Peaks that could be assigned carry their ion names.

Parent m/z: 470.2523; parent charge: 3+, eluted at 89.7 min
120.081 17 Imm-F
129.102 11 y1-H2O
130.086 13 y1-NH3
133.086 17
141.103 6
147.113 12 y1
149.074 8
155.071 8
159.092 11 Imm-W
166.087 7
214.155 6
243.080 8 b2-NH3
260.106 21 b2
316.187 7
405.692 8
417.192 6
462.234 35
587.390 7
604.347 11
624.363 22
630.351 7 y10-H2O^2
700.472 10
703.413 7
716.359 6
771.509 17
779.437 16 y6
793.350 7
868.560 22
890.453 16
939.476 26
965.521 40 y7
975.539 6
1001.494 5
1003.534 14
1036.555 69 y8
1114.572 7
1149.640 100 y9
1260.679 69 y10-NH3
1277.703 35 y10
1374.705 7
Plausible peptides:
1. MQIAWSREFLK (firm, 99%)
PTMs: none
Formula: C65H101N17O16S
Intensity explained: 59%
Backbone bonds with an ion: 6 of 10
Organism: Homo sapiens
Precursor neutral mass: 1407.735 Da
Order taken from the database: S6-L10

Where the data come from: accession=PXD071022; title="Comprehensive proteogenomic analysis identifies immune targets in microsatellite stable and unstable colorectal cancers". The sample analysed here came from Homo sapiens. Conditions of this sample: material: primary tumor tissue (colon); clinical group: colorectal adenocarcinoma; extract: HLA class I peptides (W6/32 immunoprecipitation). Was there a digestion step? No, the peptides were measured without protease treatment. Note that the instrument was Orbitrap Ascend.